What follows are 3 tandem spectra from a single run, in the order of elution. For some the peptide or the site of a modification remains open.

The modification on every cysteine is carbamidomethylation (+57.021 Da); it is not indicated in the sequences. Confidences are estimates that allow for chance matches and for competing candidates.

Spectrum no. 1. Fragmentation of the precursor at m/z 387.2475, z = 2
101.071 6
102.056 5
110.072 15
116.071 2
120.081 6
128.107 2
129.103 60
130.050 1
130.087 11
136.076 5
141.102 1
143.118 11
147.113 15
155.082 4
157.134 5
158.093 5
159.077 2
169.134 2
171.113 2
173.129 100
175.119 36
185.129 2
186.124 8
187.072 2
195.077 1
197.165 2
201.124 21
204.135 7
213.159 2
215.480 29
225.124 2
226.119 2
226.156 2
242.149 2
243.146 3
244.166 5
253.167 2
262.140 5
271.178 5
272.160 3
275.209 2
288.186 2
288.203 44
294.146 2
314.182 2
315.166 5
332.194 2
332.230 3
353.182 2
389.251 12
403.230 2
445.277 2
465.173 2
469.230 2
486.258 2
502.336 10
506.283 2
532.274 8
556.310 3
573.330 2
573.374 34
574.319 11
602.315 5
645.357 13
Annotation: 147.113 y1; 275.209 y2; 332.230 y3; 389.251 y4; 502.336 y5; 573.374 y6; 201.124 b2; 272.160 b3; 129.103 y1-H2O; 130.087 y1-NH3; 173.129 a2; 244.166 a3; 242.149 int(ALG); 243.146 int(GGK)
Rank 1: SLALGGKK (confidence 90%)
Share of listed intensity explained: 49%
Protein: Pyrroline-5-carboxylate reductase 2 (PYCR2, Q96C36)
Protein's organism: Homo sapiens

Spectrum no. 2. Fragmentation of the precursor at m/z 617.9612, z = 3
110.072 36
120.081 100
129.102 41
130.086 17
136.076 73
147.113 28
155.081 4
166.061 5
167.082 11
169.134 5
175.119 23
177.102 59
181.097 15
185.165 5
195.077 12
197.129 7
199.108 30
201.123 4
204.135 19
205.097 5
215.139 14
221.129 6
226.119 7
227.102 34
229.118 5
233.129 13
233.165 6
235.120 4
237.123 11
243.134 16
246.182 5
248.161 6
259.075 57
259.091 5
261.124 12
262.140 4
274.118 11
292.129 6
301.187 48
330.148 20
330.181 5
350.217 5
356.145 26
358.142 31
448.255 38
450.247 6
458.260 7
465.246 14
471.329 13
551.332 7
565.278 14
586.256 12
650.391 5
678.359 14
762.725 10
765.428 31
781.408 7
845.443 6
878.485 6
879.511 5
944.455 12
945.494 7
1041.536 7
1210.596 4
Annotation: -
Rank 1: none found

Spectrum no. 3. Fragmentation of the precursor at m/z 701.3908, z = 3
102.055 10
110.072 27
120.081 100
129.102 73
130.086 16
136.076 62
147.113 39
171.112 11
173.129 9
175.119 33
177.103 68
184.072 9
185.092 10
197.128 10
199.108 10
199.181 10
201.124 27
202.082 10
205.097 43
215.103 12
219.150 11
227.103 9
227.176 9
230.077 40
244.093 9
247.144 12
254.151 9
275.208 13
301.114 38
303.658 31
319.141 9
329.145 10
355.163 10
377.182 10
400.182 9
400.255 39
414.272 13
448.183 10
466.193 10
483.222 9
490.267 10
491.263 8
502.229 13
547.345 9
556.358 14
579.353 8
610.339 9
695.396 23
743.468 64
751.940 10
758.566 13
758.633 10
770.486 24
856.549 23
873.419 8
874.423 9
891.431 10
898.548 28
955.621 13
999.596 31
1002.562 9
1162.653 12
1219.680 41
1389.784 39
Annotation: -
Rank 1: unidentified
Several fragments fit a peptide of similar m/z: FGNEVIPVTVTVK (2+), giving 147.113 y1; 205.097 b2; 319.141 b3; 448.183 b4; 547.345 y5; 743.468 y7; 856.549 y8; 955.621 y9

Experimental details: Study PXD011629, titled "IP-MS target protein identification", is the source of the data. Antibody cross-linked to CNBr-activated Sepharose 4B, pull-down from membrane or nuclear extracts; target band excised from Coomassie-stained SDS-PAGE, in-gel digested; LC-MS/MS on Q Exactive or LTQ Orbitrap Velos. The peptides come from proteins digested with trypsin. Fragmentation: HCD.